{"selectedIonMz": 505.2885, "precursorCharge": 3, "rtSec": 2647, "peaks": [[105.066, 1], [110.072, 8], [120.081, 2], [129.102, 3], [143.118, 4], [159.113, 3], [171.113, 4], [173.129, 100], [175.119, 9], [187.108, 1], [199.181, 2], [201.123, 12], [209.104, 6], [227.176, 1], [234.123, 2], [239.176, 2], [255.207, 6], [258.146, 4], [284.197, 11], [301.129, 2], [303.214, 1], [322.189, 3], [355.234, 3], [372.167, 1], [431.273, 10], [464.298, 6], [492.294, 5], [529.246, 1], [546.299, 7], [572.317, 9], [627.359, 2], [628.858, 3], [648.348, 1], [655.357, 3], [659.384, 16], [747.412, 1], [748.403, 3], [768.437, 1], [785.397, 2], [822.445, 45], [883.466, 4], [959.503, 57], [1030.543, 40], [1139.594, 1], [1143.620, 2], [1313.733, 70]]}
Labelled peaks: y1 (175.12), y2 (303.21), y3 (431.27), y4 (546.30), y5 (659.38), y6 (822.45), y7 (959.50), y8 (1030.54), y9 (1143.62), y9(2+) (572.32), y10(2+) (628.86), y11 (1313.73), b2 (201.12), b3 (258.15), a2 (173.13), internal-IG-28 (143.12), internal-IG (171.11), internal-LI-28 (199.18), internal-AH (209.10), internal-LI (227.18), internal-IGL (284.20), internal-HY (301.13), internal-IAH (322.19), internal-GLIA (355.23), internal-AHY (372.17), imm H (110.07)
Interpretation: SIGLIAHYLDQKR
Confidence in the match: 99%
Also possible: none
PTMs: none
Elemental formula: C68H112N20O19
Calculated monoisotopic mass: 1512.8413 Da
Precursor mass error: +1.6 ppm
Bond coverage: 11 of 12
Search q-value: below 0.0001
Protein: ATP citrate synthase (acl1, A0A8S8ZNB4)
Residues: 626-638
Measured neutral mass: 1512.844 Da

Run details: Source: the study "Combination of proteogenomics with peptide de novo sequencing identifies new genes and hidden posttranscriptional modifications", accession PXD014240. organism=Sordaria macrospora. Recorded for this sample: strain: R19027 (wild type); genotype: wild type; genome: PRJNA391581; material: mycelium; time: 7 days; medium: BMM liquid medium; method: trypsin digestion, pH 8. Enzyme used for proteolysis: trypsin.